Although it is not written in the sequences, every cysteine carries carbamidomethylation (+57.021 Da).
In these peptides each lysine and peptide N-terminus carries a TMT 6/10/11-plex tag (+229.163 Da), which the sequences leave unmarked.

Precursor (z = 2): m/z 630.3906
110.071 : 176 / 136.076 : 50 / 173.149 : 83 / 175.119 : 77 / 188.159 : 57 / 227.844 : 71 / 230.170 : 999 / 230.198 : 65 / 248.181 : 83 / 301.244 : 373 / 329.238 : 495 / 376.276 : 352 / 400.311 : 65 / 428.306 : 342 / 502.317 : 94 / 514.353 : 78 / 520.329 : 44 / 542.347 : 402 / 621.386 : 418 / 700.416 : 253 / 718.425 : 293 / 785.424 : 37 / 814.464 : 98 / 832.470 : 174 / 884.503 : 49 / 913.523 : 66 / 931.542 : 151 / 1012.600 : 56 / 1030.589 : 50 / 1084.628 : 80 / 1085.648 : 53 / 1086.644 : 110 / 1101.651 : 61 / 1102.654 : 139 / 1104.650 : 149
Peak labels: no assignments
Call: not identified
Neutral mass: 1258.767 Da

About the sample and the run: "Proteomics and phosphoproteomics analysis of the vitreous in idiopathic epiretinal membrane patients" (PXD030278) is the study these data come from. Sample origin: Homo sapiens. Recorded for this sample: material: vitreous humor. The enzyme used for digestion was trypsin. Acquisition: HCD on Orbitrap Exploris 480.